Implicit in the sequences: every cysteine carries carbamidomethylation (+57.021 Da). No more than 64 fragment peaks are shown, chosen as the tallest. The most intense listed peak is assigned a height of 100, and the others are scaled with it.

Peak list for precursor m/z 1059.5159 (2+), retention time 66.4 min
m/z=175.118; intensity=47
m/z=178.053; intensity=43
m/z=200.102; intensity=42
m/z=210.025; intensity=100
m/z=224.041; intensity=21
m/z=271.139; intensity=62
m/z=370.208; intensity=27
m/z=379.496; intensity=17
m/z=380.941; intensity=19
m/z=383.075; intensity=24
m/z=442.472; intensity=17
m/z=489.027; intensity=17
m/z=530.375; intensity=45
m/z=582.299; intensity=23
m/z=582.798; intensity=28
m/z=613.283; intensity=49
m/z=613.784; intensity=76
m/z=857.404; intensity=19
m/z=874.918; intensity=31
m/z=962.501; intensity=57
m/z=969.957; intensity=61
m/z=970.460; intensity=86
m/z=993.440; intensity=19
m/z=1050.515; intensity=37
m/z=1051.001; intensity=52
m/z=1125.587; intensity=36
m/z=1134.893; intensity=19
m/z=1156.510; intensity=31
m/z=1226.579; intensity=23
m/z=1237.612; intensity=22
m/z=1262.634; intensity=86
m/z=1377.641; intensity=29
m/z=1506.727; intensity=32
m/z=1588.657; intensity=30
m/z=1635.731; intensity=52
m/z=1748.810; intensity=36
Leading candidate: AQAVLEEDHYGMEDVKKR (firm)
Molecular formula: C90H144N26O31S
Cleavages seen: 11 of 17
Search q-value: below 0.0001
Residues whose order the peaks leave open: A1-Q2, G11-D14, V15-K17
Assigned peaks: [(1262.634, "y10"), (271.139, "b3"), (962.501, "y8"), (1051.001, "prec-17(2+)"), (1635.731, "y13"), (175.118, "y1"), (530.375, "y4"), (200.102, "b2"), (1050.515, "prec-18(2+)"), (1748.810, "y14"), (1125.587, "y9"), (1506.727, "y12"), (1156.510, "b10"), (874.918, "y14(2+)"), (1588.657, "b14"), (1377.641, "y11"), (370.208, "b4")]

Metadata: The study covers Homo sapiens and Mus musculus. Digestion of the proteins employed trypsin. The peptides were measured on Q Exactive.